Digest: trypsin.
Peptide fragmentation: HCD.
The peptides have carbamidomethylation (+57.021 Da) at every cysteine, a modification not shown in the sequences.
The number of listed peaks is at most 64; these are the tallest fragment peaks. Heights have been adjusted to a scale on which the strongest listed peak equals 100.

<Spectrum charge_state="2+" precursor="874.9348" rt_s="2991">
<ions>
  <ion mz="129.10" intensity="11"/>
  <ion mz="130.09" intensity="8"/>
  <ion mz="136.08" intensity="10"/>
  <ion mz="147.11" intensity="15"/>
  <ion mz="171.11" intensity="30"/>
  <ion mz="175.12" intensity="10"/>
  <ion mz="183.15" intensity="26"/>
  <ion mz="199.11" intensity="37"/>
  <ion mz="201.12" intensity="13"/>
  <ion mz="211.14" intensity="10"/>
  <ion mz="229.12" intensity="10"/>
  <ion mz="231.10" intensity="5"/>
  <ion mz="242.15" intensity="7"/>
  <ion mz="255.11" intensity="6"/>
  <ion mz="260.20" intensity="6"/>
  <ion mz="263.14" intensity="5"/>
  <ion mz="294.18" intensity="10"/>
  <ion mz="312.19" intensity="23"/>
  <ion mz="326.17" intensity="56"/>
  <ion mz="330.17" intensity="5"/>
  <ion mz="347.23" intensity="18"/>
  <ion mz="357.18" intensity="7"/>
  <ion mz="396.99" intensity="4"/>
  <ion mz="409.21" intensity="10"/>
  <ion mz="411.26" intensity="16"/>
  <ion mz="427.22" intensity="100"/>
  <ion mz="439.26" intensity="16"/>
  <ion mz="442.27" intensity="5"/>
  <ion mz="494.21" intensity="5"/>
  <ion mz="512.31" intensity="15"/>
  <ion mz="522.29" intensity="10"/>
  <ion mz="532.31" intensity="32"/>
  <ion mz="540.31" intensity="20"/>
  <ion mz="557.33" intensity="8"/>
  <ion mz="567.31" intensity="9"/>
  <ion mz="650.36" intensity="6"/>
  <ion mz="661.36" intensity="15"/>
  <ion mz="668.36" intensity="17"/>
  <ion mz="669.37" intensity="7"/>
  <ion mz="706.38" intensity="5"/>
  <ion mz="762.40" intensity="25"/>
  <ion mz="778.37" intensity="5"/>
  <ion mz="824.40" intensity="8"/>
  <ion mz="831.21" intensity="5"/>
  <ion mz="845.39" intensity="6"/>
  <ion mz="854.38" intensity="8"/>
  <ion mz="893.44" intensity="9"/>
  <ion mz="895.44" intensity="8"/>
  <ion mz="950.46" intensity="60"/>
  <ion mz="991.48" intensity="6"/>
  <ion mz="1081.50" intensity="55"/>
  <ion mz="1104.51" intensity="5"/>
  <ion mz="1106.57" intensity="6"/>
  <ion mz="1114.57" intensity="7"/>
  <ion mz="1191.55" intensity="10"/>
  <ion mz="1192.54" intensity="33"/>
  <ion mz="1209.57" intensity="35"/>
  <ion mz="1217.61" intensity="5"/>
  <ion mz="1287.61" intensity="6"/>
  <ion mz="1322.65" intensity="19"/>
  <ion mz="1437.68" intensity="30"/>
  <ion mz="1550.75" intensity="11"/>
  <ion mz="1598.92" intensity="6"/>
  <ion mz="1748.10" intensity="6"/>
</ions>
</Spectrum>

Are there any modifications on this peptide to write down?
Modifications to report: none.

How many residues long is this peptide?
Residues: 16.

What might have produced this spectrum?
  TPIDIQMGMTEGQSLK, 0.99

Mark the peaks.
147.11	y1
260.20	y2
347.23	y3
532.31	y5
661.36	y6
762.40	y7
893.44	y8
950.46	y9
1081.50	y10
1209.57	y11
1322.65	y12
1437.68	y13
1550.75	y14
199.11	b2
312.19	b3
427.22	b4
540.31	b5
668.36	b6
129.10	y1-H2O
130.09	y1-NH3
1191.55	y11-H2O
1192.54	y11-NH3
294.18	b3-H2O
409.21	b4-H2O
522.29	b5-H2O
650.36	b6-H2O
171.11	a2
512.31	a5
183.15	internal PI-CO
201.12	internal SL
211.14	internal PI
229.12	internal ID
231.10	internal TE
242.15	internal IQ
326.17	internal PID
357.18	internal DIQ
439.26	internal PIDI
567.31	internal PIDIQ